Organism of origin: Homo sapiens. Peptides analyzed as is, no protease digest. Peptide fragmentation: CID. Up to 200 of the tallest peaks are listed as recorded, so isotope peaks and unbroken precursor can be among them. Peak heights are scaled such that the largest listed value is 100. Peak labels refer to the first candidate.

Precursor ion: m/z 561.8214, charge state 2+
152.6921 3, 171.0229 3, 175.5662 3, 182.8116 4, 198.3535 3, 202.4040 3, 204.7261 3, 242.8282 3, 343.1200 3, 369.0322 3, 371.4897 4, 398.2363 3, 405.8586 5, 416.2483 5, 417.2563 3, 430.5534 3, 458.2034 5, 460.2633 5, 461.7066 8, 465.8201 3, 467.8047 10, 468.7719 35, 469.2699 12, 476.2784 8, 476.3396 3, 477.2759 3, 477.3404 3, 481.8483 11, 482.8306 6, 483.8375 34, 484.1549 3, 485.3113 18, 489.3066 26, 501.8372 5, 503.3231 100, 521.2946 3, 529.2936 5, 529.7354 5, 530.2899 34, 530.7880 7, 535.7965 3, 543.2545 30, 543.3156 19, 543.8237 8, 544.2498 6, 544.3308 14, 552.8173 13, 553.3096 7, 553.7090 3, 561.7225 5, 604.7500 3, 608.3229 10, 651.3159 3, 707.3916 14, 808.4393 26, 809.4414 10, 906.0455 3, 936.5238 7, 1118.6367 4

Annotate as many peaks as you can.
398.2363 [b4-H2O], 416.2483 [b4], 460.2633 [y9-NH3(2+)], 468.7719 [y9(2+)], 469.2699 [y9(2+) 13C], 521.2946 [y5], 552.8173 [parent-H2O(2+)], 553.3096 [parent-NH3(2+)], 608.3229 [y6], 707.3916 [y7], 808.4393 [y8], 809.4414 [y8 13C], 936.5238 [y9]

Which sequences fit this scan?
1) SVKTVSSSSLK | very high

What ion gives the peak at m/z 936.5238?
The ion y9 gives the peak at m/z 936.5238; it corresponds to the last 9 residues (KTVSSSSLK), charge 1+.

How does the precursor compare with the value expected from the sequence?
Error -0.9 ppm vs. calculated m/z 561.8219.

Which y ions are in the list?
y5, y6, y7, y8 and y9.

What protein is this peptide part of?
CWF19-like protein 2 (CWF19L2, Q2TBE0), residues 161 to 171.